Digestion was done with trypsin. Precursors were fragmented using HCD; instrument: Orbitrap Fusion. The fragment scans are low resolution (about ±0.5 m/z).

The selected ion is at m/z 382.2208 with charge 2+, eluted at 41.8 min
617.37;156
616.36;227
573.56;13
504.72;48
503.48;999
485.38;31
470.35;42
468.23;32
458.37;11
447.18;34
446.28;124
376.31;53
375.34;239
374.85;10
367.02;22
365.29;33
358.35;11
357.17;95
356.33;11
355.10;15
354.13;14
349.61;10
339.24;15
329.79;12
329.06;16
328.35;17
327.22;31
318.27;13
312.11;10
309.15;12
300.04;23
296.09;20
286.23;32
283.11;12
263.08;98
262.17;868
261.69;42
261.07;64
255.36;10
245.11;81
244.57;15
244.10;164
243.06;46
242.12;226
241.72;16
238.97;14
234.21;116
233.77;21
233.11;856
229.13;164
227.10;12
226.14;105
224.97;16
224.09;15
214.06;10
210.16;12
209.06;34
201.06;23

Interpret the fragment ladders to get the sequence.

With m/z 382.2208 and charge 2+, the precursor has a neutral mass of 762.427 Da.

y series, read from the C-terminus, beginning at water plus a proton (19.018):
y2 262.17: +243.15 = possibly D + K/Q, or E + N, or G + W, or R + S (order not shown)
y3 375.34: +113.17 = L/I
y4 446.28: +70.94 = A
y5 503.48: +57.20 = G
y6 616.36: +112.88 = L/I
End of the y ladder to MH+: 147.07 = F

Putting the steps together: FLGAL[243.15]. This is not a full sequence. Leu and Ile weigh the same, so both are written L.

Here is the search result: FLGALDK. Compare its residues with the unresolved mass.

243.15: DK, 243.122 by calculation
The whole peptide comes to 762.428 Da, against 762.427 measured.

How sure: 99%
Peak labels: 503.48 (y5+); 262.17 (y2+); 233.11 (a2+); 375.34 (y3+); 616.36 (y6+); 244.10 (y2-H2O+ or b2-NH3+); 446.28 (y4+); 357.17 (y3-H2O+); 261.07 (b2+); 376.31 (y3+ iso1); 447.18 (y4+ iso1); 358.35 (y3-H2O+ iso1)